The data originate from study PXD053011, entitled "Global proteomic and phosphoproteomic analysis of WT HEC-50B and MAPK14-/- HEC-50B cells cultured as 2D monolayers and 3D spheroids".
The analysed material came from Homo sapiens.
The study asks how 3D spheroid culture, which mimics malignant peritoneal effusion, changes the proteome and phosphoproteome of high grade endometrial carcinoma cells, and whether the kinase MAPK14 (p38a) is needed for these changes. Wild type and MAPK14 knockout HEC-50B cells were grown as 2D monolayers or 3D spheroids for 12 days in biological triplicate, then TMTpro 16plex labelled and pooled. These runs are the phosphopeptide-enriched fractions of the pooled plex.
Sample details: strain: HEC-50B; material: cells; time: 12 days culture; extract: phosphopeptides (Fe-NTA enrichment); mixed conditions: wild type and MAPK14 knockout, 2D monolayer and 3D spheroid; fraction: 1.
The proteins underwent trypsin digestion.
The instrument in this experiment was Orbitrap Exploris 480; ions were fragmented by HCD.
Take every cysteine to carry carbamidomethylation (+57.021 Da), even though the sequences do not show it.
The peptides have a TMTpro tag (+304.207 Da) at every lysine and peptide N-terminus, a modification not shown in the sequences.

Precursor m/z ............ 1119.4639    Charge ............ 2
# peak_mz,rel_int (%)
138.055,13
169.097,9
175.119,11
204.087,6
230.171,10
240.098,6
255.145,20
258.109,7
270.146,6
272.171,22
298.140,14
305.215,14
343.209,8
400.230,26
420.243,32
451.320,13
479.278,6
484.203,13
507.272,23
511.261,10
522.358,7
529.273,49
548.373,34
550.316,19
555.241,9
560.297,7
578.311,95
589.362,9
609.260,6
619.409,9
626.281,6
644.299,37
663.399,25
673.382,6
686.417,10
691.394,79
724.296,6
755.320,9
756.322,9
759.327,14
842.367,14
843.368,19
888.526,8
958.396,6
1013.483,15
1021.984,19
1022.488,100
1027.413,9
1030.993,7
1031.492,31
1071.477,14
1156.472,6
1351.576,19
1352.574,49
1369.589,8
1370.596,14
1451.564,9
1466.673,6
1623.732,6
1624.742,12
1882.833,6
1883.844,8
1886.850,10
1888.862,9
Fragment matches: 169.097 = int(AP), 175.119 = y1+, 240.098 = int(EGA-H2O), 255.145 = y2-NH3+, 258.109 = int(EGA), 272.171 = y2+, 305.215 = cleaved tag, 343.209 = y3+, 400.230 = y4+, 420.243 = b1+, 479.278 = a2+, 507.272 = b2+, 511.261 = y5-H2O+, 529.273 = y5+, 550.316 = a3+, 560.297 = b3-H2O+, 578.311 = b3+, 644.299 = y6+, 663.399 = a4+, 673.382 = b4-H2O+, 691.394 = b4+, 759.327 = y7+, 842.367 = y8-H3PO4+
Leading candidate: DSAIPVES(ph)DT(ph)DDEGAPR [high, 99%]
Calculated monoisotopic mass: 2236.9099 Da
Intensity explained: 48%
Organism: Homo sapiens
Measured neutral mass: 2236.913 Da